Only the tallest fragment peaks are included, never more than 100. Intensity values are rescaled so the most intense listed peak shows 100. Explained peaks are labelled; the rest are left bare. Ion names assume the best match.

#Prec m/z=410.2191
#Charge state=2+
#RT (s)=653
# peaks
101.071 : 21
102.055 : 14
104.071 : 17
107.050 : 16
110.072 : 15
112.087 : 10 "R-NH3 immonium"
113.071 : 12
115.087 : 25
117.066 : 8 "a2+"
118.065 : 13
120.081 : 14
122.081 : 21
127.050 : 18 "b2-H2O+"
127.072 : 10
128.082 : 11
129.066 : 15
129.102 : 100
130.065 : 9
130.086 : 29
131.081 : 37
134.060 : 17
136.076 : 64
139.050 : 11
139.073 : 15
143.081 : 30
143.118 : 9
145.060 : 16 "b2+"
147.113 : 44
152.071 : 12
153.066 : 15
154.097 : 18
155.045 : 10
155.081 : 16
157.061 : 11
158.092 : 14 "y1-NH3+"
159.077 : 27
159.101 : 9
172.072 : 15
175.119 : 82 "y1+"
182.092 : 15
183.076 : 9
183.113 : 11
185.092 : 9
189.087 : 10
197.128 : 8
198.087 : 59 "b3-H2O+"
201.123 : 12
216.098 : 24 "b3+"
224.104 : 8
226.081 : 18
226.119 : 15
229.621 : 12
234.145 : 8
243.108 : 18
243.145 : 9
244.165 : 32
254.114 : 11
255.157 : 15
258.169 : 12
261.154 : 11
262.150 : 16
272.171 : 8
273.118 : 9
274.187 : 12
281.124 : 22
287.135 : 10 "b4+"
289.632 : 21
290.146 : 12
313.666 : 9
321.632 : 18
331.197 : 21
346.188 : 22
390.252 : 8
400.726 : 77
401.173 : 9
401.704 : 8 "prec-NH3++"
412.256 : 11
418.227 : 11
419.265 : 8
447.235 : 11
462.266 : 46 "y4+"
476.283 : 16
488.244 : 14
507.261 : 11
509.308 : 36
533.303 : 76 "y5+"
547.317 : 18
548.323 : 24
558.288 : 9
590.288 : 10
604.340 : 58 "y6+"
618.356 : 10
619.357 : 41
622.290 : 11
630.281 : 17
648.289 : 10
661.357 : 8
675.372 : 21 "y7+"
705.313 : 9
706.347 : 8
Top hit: GSAAASSLR
Match confidence: 99%
Formula: C32H58N12O13 | Monoisotopic mass: 818.4246 Da | Explained intensity: 23% | Cleavages seen: 5 of 8 | Observed mass: 818.424 Da

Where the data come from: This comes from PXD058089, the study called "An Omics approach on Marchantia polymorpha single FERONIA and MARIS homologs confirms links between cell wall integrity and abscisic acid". The material is from Marchantia polymorpha. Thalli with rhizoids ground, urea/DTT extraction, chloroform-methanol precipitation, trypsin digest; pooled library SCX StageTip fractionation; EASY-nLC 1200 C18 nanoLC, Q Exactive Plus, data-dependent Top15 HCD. Recorded for this sample: run type: fraction series; material: thallus with rhizoids; pooled conditions: Tak-1, Tak-2, Mpfer-1, Mpmri-1; extract: strong cation exchange fractionation; fraction: SCX fraction 6. Digest: trypsin. Mass spectrometer Q Exactive Plus, fragmentation HCD.